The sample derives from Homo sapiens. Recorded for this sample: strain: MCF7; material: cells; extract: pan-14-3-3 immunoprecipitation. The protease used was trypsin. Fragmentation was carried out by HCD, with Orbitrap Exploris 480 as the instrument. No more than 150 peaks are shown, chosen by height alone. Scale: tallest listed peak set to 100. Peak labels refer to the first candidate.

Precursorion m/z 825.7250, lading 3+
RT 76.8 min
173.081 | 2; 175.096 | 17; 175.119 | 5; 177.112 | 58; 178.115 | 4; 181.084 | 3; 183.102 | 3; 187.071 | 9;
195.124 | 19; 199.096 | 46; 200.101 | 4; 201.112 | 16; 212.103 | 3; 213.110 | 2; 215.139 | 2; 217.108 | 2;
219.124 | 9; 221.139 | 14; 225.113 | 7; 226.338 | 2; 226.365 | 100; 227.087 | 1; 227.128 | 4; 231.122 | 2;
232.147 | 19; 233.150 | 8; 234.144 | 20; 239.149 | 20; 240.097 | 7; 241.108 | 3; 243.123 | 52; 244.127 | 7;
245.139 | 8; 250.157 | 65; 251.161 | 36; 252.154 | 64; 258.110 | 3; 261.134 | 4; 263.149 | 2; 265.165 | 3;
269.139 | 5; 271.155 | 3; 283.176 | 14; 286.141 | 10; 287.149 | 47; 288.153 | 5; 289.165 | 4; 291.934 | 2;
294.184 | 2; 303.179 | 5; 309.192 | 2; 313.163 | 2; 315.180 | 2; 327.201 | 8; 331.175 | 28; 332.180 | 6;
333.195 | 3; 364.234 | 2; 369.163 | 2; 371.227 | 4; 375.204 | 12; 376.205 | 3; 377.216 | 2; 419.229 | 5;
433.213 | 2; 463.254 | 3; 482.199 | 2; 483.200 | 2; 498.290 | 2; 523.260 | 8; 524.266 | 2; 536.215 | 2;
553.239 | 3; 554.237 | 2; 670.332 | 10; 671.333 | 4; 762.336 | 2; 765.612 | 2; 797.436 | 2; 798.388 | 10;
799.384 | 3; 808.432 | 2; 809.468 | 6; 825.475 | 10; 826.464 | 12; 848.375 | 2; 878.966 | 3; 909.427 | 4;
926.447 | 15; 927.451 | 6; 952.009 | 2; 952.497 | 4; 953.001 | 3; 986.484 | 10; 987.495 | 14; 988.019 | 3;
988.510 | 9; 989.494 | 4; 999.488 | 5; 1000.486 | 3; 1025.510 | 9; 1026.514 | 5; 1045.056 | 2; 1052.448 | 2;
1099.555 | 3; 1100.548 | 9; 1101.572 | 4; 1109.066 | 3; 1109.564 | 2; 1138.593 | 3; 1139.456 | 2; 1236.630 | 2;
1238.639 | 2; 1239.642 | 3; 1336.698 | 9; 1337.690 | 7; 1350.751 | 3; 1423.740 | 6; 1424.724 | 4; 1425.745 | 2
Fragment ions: 175.119 (y(1) +R) | 303.179 (y(2) +Q) | 523.260 (y(4) +GY) | 670.332 (y(5) +F) | 798.388 (y(6) +Q) | 926.447 (y(7) +Q) | 1025.510 (y(8) +V) | 1138.593 (y(9) +I) | 1239.642 (y(10) +T) | 1336.698 (y(11) +P) | 1423.740 (y(12) +S) | 187.071 (b(2) +DA) | 286.141 (b(3) +V) | 433.213 (b(4) +F) | 1052.448 (b(10)) | 1139.456 (b(11) +S) | 225.113 (y(3)-NH3++) | 909.427 (y(7)-NH3) | 524.266 (y(4) 13C) | 671.333 (y(5) 13C) | 799.384 (y(6) 13C) | 927.451 (y(7) 13C) | 1026.514 (y(8) 13C) | 1337.690 (y(11) 13C)
Peptide call: DAVFDGSSC(cam)ISPTIVQQFGYQR 90%
Formula: C108H163N29O36S | Monoisotopic mass: 2474.1536 Da | Precursor mass error: -0.2 ppm | Intensity explained: 13% | Cleavages seen: 14 of 21 | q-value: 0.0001 | Protein match: RAF proto-oncogene serine/threonine-protein kinase (RAF1, P04049) | Precursor neutral mass: 2474.153 Da